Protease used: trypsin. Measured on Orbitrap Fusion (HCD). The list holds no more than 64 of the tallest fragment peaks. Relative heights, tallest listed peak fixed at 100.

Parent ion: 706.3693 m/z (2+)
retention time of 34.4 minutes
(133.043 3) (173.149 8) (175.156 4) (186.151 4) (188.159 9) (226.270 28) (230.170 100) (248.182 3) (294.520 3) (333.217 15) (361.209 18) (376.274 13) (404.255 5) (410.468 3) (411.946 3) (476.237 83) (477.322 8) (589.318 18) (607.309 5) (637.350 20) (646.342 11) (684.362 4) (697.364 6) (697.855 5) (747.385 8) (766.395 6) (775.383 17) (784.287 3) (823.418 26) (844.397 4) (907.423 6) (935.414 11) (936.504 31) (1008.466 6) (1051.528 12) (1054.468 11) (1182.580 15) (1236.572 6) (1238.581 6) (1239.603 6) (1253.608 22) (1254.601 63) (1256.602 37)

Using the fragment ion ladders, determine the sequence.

The 2+ precursor ion, m/z 706.3693, has neutral mass 1410.724 Da.

We read the y series from the C-terminus, starting from water plus a proton (19.018):
y1 376.274: +357.256 = K(+229.16)
y2 477.322: +101.048 = T
y3 637.350: +160.028 = C(+57.02)
y4 766.395: +129.045 = E
y5 823.418: +57.023 = G
y6 936.504: +113.086 = L/I
y7 1051.528: +115.024 = D
Going from the last y ion to the whole peptide (MH+): 360.20 = M with the terminal +229.16

Starting from a proton (1.007), the b series reads from the N-terminus:
b1 361.209: +360.202 = M with the terminal +229.16
b2 476.237: +115.028 = D
b3 589.318: +113.081 = L/I
b4 646.342: +57.024 = G
b5 775.383: +129.041 = E
b6 935.414: +160.031 = C(+57.02)
Subtract the last b ion from the whole peptide (MH+, less water): 458.31 = tentatively K(+229.16) + T, order unknown

So the match is (tmt)-MDLGEC(cam)TK(tmt), and its mass works out to 1410.725 Da. The mass differences alone cannot distinguish L from I.

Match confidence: very high, 99%
Labelled peaks: y1 = 376.274, y2 = 477.322, y3 = 637.350, y4 = 766.395, y5 = 823.418, y6 = 936.504, y7 = 1051.528, b1 = 361.209, b2 = 476.237, b3 = 589.318, b4 = 646.342, b5 = 775.383, b6 = 935.414, a1 = 333.217, a5 = 747.385, a6 = 907.423, precursor-H2O(2+) = 697.364, precursor-NH3(2+) = 697.855, immonium C(cam) = 133.043, cleaved tag = 230.170